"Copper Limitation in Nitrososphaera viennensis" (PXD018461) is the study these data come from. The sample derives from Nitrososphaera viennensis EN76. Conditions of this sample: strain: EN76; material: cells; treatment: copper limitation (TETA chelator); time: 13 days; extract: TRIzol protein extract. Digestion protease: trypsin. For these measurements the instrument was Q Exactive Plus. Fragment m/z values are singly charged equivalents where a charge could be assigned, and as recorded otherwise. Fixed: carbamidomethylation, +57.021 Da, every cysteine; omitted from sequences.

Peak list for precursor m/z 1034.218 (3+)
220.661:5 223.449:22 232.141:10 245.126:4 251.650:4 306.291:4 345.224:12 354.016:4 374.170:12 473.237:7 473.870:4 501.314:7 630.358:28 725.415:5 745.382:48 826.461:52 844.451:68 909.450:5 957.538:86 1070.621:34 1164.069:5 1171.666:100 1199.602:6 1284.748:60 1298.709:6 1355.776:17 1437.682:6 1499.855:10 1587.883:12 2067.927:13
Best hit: TPTLGKEVPFEVSESGSAITLLVDEGVIGR
Estimated probability: 90%
Lower-ranked matches: none found
Explained intensity: 85%
Bonds covered: 14 of 29
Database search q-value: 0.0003
Neutral mass: 3099.632 Da
Assignments: [(232.141, "y2"), (245.126, "int(PF)"), (345.224, "y3"), (374.170, "int(PFE)"), (473.237, "int(EVPF)"), (501.314, "y5"), (630.358, "y6"), (745.382, "y7"), (826.461, "b8"), (844.451, "y8"), (957.538, "y9"), (1070.621, "y10"), (1171.666, "y11"), (1284.748, "y12"), (1298.709, "b12"), (1355.776, "y13"), (1499.855, "y15")]